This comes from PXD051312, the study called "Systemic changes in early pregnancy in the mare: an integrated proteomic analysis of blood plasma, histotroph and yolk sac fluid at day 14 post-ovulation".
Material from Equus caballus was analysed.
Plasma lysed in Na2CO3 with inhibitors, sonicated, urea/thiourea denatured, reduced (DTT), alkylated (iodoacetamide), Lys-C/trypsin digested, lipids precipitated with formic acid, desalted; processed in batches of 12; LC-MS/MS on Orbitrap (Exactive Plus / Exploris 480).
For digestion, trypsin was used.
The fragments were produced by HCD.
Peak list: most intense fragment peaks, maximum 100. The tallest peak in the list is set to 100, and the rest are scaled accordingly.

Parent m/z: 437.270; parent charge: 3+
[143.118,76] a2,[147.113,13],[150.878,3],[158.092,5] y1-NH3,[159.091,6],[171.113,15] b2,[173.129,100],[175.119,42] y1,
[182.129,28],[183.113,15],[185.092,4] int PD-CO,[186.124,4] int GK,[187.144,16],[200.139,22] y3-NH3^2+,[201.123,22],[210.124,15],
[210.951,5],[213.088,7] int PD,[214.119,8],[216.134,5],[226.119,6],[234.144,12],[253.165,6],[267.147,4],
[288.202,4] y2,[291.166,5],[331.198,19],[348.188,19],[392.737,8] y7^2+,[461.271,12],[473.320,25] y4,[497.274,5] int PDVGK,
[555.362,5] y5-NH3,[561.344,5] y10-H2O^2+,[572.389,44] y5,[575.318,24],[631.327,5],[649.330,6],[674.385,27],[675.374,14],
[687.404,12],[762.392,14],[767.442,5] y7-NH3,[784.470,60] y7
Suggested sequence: GIQVKPDVGKLR
Match confidence: high, 99%
Elemental formula: C58H104N18O16
Theoretical neutral mass: 1308.7878 Da
Cleavages seen: 6 of 11
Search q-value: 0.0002
Source protein: Villin like (VILL, A0A9L0RFR2)
Location: 387-398
Species: Equus caballus
Residues the ladder does not order: G1-I2, Q3-K5, P6-D7, G9-K10